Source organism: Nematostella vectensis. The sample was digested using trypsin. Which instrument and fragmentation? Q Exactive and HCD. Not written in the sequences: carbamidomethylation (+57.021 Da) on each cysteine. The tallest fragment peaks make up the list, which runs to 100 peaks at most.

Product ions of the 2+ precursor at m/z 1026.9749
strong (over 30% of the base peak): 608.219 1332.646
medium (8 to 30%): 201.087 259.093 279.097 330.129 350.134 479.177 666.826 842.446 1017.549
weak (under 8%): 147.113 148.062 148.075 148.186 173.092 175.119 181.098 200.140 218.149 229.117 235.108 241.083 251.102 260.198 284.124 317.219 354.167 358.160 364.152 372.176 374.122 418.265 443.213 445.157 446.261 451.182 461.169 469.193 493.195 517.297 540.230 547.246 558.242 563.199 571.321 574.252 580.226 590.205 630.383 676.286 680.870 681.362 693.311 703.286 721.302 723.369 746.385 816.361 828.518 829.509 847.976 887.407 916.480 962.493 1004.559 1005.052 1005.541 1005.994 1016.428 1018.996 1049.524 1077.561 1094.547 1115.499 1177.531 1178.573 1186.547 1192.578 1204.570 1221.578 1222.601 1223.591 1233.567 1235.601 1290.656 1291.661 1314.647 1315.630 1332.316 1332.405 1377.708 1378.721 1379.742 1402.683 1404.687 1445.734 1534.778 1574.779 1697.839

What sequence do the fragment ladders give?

Precursor m/z 1026.9749, charge 2+, neutral mass 2051.935 Da.

From the C-terminus, the y series, with water plus one proton (19.018) as its origin:
y1 147.113: +128.095 = K
y2 218.149: +71.036 = A
y3 317.219: +99.070 = V
y4 446.261: +129.042 = E
y5 517.297: +71.036 = A
y6 630.383: +113.086 = L/I
y? 962.493: +332.110 = residues not identified by this step
y? 1049.524: +87.031 = S
y? 1178.573: +129.049 = E
y? 1235.601: +57.028 = G
y? 1332.646: +97.045 = P
y? 1445.734: +113.088 = L/I
y? 1574.779: +129.045 = E
Gap between the last y ion and the whole peptide (MH+): 478.16 = residues not identified by this step

For the b series, read from the N-terminus and start from a proton (1.007):
b2 279.097: +278.090 = a gap that could be D + Y, or F + M, or M + M(+15.99)
b3 350.134: +71.037 = A
b4 479.177: +129.043 = E
b5 608.219: +129.042 = E
b6 721.302: +113.083 = L/I

The steps fix <gap 278.090>AEELPGES<gap 332.110>LAEVAK, where a mass stands for residues that they leave open. I and L are not distinguished.

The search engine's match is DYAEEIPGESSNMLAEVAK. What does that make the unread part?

Gap 278.090 -> DY (278.090)
Gap 332.110 -> SNM (332.115)
The peptide's calculated mass is 2051.936 Da.

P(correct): 99%
Annotation: 147.113 (y1), 173.092 (int. AE-CO), 200.140 (y2-H2O), 201.087 (int. AE), 218.149 (y2), 229.117 (int. EV), 235.108 (int. YA), 241.083 (int. EE-H2O), 251.102 (a2), 259.093 (int. EE), 279.097 (b2), 284.124 (int. PGE), 317.219 (y3), 330.129 (int. AEE), 350.134 (b3), 354.167 (int. EEI-H2O), 364.152 (int. YAE), 372.176 (int. EEI), 443.213 (int. AEEI), 446.261 (y4), 451.182 (a4), 461.169 (b4-H2O), 479.177 (b4), 493.195 (int. YAEE), 517.297 (y5), 580.226 (a5), 590.205 (b5-H2O), 608.219 (b5), 630.383 (y6), 666.826 (y13²⁺), 693.311 (a6), 703.286 (b6-H2O), 721.302 (b6), 723.369 (y14²⁺), 962.493 (y9), 1049.524 (y10), 1178.573 (y11), 1235.601 (y12), 1314.647 (y13-H2O), 1315.630 (y13-NH3), 1332.646 (y13), 1445.734 (y14), 1574.779 (y15)